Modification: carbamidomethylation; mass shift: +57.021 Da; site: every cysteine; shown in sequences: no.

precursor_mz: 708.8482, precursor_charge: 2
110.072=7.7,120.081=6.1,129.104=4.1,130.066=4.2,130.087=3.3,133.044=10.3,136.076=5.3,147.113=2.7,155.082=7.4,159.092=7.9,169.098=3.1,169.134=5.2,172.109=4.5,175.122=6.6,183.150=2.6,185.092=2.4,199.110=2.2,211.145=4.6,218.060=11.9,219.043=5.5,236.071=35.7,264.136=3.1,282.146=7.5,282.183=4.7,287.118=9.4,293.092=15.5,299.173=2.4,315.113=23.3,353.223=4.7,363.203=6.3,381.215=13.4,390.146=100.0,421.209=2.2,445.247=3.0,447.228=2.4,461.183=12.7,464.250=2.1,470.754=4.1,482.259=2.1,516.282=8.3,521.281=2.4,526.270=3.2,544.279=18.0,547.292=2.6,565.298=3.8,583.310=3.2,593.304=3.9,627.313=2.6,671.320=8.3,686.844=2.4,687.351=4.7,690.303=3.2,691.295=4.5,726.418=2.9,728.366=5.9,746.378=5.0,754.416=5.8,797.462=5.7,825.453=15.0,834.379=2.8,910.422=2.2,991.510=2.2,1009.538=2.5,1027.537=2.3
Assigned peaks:
m/z 133.04: immonium C(cam)
m/z 136.08: immonium Y
m/z 155.08: PG internal
m/z 169.10: AP internal
m/z 183.15: PL-CO internal
m/z 185.09: b2-H2O
m/z 199.11: TP internal
m/z 211.15: PL internal
m/z 218.06: y2-H2O
m/z 236.07: y2
m/z 282.15: b3-H2O
m/z 282.18: PLA internal
m/z 293.09: y3
m/z 315.11: PGC internal
m/z 381.22: PPSV internal
m/z 390.15: y4
m/z 445.25: YPLA internal
m/z 447.23: PSVY internal
m/z 461.18: y5
m/z 544.28: PPSVY internal
m/z 565.30: b6-H2O
m/z 583.31: b6
m/z 671.32: y7
m/z 728.37: b7-H2O
m/z 746.38: b7
m/z 834.38: y8
m/z 1009.54: b10-H2O
Ranking: {"TTPPSVYPLAPGCG": "high"}
Modified residues: only the fixed ones | Elemental formula: C63H97N15O20S | Theoretical neutral mass: 1415.6755 Da | Error: +4.5 ppm | Cleavages seen: 6 of 13 | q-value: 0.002 | Precursor neutral mass: 1415.682 Da | Specificity: one end was not made by the enzyme | Order taken from the database: T1-V6, P8-L9, C13-G14

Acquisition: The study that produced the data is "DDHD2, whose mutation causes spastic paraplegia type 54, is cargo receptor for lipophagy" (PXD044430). Species of origin: Homo sapiens. Experimental condition: strain: 293T; material: cell lysate; genotype: FLAG-DDHD2 overexpression; treatment: oleic acid; extract: anti-FLAG immunoprecipitation. The protease used was trypsin. Measured on Orbitrap Fusion Lumos (HCD).